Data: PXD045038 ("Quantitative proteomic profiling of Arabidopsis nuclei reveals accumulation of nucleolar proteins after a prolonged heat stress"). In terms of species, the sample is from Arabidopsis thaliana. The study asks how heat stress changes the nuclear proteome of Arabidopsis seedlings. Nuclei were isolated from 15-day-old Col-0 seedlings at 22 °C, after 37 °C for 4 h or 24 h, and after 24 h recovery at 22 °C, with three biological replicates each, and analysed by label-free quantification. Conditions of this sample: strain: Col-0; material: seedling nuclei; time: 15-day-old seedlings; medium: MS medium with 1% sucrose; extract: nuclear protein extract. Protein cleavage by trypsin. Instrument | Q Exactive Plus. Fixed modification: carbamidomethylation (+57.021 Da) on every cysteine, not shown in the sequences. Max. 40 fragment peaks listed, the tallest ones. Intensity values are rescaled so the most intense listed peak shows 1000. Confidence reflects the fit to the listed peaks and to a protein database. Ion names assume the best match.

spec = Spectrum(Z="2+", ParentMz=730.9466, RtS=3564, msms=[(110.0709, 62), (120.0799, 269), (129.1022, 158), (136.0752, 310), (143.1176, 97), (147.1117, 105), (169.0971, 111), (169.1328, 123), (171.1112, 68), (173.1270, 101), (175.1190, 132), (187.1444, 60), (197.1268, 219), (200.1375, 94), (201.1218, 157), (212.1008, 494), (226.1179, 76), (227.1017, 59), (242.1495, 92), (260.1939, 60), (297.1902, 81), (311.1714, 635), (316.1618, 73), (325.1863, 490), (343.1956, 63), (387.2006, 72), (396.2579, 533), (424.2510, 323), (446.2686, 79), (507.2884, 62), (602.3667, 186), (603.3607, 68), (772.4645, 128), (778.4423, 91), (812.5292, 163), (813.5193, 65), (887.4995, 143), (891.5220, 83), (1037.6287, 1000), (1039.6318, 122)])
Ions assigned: 147.11 (y1 +K); 260.19 (y2 +L); 812.53 (y8); 1037.63 (y11 +PGA); 197.13 (b2 +VP); 311.17 (b3 +N); 424.25 (b4 +I); 129.10 (y1-H2O); 169.13 (a2); 396.26 (a4); 226.12 (int(PGA)); 325.19 (int(PNI)); 343.20 (int(ALSA)); 507.29 (int(PGAPAL))
Sequences that fit: {"VPNIPGAPALSALLK": 0.90}
Modifications: none
Mass error: +1.6 ppm
Bonds covered: 6 of 14
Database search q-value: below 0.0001
Order taken from the database: V1-P2, P5-A7, P8-L13